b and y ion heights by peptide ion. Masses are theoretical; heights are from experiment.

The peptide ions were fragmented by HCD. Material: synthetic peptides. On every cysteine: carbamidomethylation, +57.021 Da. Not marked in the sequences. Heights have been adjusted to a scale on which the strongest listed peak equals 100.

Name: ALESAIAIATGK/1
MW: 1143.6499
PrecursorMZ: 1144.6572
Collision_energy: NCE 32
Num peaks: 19
147.113 2 y1
185.128 9 b2
204.134 8 y2
305.182 19 y3
314.171 9 b3
376.219 41 y4
401.203 14 b4
472.240 66 b5
489.303 42 y5
560.340 56 y6
585.324 56 b6
656.361 100 b7
673.424 18 y7
744.461 6 y8
769.445 25 b8
831.493 11 y9
840.483 11 b9
941.530 3 b10
960.536 5 y10

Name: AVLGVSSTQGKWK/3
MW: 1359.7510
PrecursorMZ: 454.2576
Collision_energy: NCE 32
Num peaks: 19
147.113 31 y1
171.113 80 b2
284.197 4 b3
333.192 32 y2
341.218 4 b4
374.211 7 y6²⁺
417.727 15 y7²⁺
461.243 49 y8²⁺
510.777 18 y9²⁺
518.309 25 y4
539.288 54 y10²⁺
595.830 28 y11²⁺
614.351 5 b7
646.367 14 y5
747.415 26 y6
834.447 34 y7
921.479 100 y8
1020.547 7 y9
1077.569 20 y10

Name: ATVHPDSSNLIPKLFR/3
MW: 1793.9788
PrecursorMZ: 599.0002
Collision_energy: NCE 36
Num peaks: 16
173.092 1 b2
175.119 9 y1
322.187 3 y2
330.713 9 y5²⁺
409.219 12 b4
435.271 9 y3
563.366 8 y4
621.299 1 b6
660.419 100 y5
693.891 1 y12²⁺
773.503 7 y6
795.363 4 b8
886.587 2 y7
909.406 30 b9
1022.490 14 b10
1174.694 1 y10

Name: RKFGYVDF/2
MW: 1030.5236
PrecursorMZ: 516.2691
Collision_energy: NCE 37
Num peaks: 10
166.086 99 y1
281.113 60 y2
285.203 10 b2
326.682 15 b5²⁺
432.272 8 b3
433.730 18 b7²⁺
489.293 27 b4
652.357 100 b5
751.425 40 b6
866.452 60 b7

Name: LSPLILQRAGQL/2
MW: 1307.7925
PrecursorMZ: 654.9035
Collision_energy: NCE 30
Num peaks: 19
132.102 3 y1
201.123 9 b2
260.160 2 y2
298.176 12 b3
317.182 2 y3
388.219 2 y4
411.260 12 b4
449.777 2 y8²⁺
524.344 4 b5
544.320 13 y5
554.846 100 y10²⁺
672.379 30 y6
785.463 60 y7
898.547 47 y8
921.588 5 b8
992.625 3 b9
1011.631 13 y9
1049.647 3 b10
1108.684 22 y10

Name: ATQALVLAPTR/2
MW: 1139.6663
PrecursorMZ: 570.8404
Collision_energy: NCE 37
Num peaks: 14
173.092 9 b2
175.119 23 y1
276.167 3 y2
301.151 33 b3
372.188 31 b4
373.219 28 y3
444.257 57 y4
485.272 6 b5
557.341 95 y5
584.340 3 b6
656.409 100 y6
769.493 71 y7
840.530 56 y8
968.589 14 y9

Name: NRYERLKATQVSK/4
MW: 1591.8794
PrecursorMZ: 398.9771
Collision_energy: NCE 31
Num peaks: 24
147.113 60 y1
234.145 100 y2
271.151 6 b2
281.663 6 y5²⁺
333.213 62 y3
344.217 2 y9³⁺
344.530 20 b8³⁺
360.183 34 b5²⁺
378.212 16 b9³⁺
416.725 36 b6²⁺
420.898 8 b10³⁺
434.215 2 b3
441.586 4 y11³⁺
453.921 10 b11³⁺
461.272 18 y4
480.772 72 b7²⁺
482.932 10 b12³⁺
516.291 36 b8²⁺
562.320 8 y5
563.257 4 b4
566.815 22 b9²⁺
630.844 68 b10²⁺
633.357 2 y6
680.378 8 b11²⁺